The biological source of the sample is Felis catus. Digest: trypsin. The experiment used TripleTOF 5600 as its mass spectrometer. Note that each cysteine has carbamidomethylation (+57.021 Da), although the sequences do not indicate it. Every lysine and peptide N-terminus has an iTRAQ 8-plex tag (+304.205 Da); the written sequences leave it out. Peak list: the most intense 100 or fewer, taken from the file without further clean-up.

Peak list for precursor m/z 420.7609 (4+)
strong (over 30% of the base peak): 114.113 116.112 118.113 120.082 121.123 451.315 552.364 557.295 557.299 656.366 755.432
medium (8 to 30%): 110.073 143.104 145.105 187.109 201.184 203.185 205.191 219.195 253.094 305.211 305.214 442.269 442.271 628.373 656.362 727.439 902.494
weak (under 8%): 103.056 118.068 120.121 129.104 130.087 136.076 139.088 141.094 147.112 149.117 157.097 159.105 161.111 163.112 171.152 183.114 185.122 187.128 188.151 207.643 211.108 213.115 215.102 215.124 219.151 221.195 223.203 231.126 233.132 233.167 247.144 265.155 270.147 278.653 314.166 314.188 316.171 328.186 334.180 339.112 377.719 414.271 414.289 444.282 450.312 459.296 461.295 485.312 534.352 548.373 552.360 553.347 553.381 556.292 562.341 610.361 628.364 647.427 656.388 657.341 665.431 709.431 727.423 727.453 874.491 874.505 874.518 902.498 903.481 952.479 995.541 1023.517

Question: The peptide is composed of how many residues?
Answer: Peptide length = 9 residues.

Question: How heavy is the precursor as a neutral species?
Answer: 1679.014 Da [(m/z − 1.00728) × 4].

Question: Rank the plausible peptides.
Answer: {"HDVVFLITK": "99%"}

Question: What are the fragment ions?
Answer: immonium H at 110.073; reporter at 114.113; reporter at 116.112; reporter at 118.113; reporter at 120.121; reporter at 121.123; int(DV-CO) at 187.109; int(DV) at 215.102; int(VF) at 247.144; b2-H2O(2+) at 270.147; tag ion at 305.211; a1 at 414.271; b1 at 442.271; y1 at 451.315; int(VVFL) at 459.296; y2-H2O at 534.352; y2 at 552.364; b2 at 557.299; a3 at 628.373; y3-H2O at 647.427; b3 at 656.366; a4 at 727.439; b4 at 755.432; a5 at 874.505; b5 at 902.498